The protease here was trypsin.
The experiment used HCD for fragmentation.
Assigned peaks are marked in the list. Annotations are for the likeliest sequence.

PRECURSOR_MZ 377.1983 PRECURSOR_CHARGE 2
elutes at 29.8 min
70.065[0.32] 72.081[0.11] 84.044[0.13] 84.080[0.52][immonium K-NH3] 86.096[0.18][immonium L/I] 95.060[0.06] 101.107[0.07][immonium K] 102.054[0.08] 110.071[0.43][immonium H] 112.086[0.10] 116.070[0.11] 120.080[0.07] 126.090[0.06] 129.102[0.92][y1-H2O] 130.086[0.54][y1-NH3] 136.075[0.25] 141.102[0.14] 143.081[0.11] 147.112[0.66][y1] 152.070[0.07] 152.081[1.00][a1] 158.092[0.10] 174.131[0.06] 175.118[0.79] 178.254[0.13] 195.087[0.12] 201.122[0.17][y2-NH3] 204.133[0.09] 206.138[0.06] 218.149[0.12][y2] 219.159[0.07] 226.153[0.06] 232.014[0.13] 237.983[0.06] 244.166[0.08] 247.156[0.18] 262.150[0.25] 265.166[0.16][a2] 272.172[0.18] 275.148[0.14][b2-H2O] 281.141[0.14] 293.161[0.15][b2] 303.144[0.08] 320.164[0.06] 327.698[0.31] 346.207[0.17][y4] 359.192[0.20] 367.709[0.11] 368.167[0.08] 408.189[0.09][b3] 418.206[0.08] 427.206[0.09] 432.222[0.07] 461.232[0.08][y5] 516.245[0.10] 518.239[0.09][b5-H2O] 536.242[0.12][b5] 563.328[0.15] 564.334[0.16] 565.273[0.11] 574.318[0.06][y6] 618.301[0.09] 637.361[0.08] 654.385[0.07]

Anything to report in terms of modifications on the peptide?
Yes. Reportable: acetylation on the N-terminus.

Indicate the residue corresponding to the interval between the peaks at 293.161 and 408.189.
gap=115.028; residue=aspartate (D); residue mass=115.027

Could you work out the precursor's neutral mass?
752.382 Da, obtained as 2 × (m/z − 1.00728).

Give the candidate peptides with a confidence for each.
(ac)-HIDAGAK (0.90)

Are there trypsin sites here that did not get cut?
None were missed.

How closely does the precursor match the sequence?
Using the theoretical m/z of 377.1981, one obtains an error of +0.5 ppm.

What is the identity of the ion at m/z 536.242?
For m/z 536.242, the assignment is b5: the first 5 residues (HIDAG), charge 1+.

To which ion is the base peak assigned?
The ion observed at m/z 152.081 is a1. It represents the first residue (H), charge 1+, minus CO.